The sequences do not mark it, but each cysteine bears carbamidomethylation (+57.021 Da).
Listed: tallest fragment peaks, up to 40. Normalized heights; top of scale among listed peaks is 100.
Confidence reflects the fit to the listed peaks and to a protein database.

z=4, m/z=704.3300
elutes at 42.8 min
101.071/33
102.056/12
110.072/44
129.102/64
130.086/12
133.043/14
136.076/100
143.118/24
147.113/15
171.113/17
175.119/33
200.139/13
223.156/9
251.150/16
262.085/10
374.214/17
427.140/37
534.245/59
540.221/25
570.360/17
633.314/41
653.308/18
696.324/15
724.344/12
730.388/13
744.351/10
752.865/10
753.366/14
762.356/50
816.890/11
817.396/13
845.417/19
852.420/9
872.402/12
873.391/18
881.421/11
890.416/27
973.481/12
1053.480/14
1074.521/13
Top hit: CEHLLASAKDEHLQQ(deam)YQEVCAQR, probability 0.50 / CEHLLASAKDEHLQ(deam)QYQEVCAQR, probability 0.40 / CEHLLASAKDEHLQQYQEVCAQR isolated at M+1, probability 0.05
Protein match: FK506-binding protein 15 (FKBP15, Q5T1M5) | Position in protein: 809-831 | Precursor neutral mass: 2813.291 Da
Annotated peaks (first sequence):
101.071/33 = immonium Q
102.056/12 = immonium E
110.072/44 = immonium H
129.102/64 = none
130.086/12 = none
133.043/14 = a1
136.076/100 = immonium Y
143.118/24 = none
147.113/15 = none
171.113/17 = none
175.119/33 = y1
200.139/13 = int(AK)
223.156/9 = int(HL-CO)
251.150/16 = int(HL)
262.085/10 = a2
374.214/17 = y3
427.140/37 = b3
534.245/59 = y4
540.221/25 = b4
570.360/17 = none
633.314/41 = y5
653.308/18 = b5
696.324/15 = b12++
724.344/12 = b6
730.388/13 = none
744.351/10 = y6-H2O
752.865/10 = b13++
753.366/14 = b13++ iso1
762.356/50 = y6
816.890/11 = b14++
817.396/13 = b14++ iso1
845.417/19 = none
852.420/9 = none
872.402/12 = y7-H2O
873.391/18 = y7-NH3
881.421/11 = b15++
890.416/27 = y7
973.481/12 = none
1053.480/14 = y8
1074.521/13 = none

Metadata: Source organism: Homo sapiens. Conditions of this sample: material: peripheral blood mononuclear cells; treatment: inflammatory stimulation plus dexamethasone; extract: nuclear proteins; method: Q Exactive LC-MS/MS. Digest: trypsin. Spectra were acquired by HCD fragmentation.